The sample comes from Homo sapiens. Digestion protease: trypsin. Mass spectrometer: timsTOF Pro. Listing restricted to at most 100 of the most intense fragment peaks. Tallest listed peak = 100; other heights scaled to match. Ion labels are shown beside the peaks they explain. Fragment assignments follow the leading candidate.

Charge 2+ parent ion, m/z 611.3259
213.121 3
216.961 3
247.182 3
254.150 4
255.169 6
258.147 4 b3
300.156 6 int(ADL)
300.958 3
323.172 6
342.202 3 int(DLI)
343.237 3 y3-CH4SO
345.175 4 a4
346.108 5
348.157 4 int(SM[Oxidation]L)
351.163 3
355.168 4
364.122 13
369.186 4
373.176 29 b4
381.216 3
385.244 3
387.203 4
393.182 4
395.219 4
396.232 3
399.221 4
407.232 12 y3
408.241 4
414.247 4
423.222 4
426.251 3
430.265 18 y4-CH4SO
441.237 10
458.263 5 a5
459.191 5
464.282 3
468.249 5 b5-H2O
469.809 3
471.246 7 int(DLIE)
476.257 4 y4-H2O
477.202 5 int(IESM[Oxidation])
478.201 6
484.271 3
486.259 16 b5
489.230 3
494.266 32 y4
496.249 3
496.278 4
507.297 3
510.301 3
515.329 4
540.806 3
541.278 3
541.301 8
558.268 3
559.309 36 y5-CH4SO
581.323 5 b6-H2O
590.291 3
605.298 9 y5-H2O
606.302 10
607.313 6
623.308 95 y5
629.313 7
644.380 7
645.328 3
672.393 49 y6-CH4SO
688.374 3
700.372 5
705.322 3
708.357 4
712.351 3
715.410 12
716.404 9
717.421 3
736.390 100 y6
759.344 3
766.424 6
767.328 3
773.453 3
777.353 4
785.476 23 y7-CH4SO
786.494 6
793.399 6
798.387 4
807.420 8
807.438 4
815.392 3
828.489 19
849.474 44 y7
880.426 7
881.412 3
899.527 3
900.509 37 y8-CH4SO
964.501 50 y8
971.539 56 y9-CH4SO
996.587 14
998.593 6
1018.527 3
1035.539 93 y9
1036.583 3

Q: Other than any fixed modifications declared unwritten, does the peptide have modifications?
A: Yes, the peptide is modified: oxidation on M9.

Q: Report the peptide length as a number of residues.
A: Number of residues: 11.

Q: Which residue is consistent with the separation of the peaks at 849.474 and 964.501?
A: The gap is 115.027, which matches aspartate (D), residue mass 115.027.

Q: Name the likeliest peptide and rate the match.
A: SVADLIESM[Oxidation]LK, probability 0.99